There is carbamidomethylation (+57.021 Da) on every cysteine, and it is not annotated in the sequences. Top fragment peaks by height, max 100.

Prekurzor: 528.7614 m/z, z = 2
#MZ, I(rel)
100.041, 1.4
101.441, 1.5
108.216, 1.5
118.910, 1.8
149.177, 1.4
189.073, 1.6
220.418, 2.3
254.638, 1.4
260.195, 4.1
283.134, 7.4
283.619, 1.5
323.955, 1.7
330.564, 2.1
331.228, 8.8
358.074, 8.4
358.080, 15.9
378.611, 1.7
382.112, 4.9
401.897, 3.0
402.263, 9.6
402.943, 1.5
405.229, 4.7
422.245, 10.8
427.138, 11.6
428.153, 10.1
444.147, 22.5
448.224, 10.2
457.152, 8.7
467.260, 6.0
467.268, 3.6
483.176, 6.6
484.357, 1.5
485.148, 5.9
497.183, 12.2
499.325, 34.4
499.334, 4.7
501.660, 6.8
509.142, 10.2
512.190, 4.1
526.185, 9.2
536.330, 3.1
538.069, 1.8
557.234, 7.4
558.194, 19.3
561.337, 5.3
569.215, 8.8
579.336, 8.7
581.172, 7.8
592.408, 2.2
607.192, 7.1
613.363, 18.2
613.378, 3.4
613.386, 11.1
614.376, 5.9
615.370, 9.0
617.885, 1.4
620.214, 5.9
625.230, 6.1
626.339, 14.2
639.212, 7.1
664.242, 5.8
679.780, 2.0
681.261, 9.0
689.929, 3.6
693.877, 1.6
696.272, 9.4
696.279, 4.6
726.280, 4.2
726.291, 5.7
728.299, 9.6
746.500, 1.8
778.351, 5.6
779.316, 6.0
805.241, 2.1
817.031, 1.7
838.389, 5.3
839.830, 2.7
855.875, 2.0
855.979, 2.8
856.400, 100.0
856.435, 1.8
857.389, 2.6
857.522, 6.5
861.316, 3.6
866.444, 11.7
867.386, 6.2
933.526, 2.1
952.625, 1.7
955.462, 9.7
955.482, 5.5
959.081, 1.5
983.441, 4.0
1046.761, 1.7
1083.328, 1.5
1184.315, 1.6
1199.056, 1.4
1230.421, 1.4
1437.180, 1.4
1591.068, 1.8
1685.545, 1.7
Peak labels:
y2 +LK	260.195
y3 +A	331.228
y4 +A	402.263
y5 +P	499.325
y6 +N	613.363
y7 +Y(ph)	856.400
y8 +V	955.462
b3 +TVY(ph)	444.147
b4 +N	558.194
b6 +PA	726.291
b7-H2O	779.316
Ranked matches:
1. TVY(ph)NPAALK (99%)
Chemical formula: C45H74N11O16P | Calculated mass: 1055.5053 Da | Error: +2.8 ppm | Explained intensity: 35% | Bond coverage: 7 of 8 | From protein: RNA-binding protein 26 (RBM26, Q5T8P6) | Observed mass: 1055.508 Da | Residues whose order the peaks leave open: L8-K9

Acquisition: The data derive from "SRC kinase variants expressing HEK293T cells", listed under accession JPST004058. Species of origin: Homo sapiens. Conditions of this sample: strain: HEK293T; material: cell lysate; extract: TiO2 phosphopeptide enrichment. Digestion enzyme: trypsin.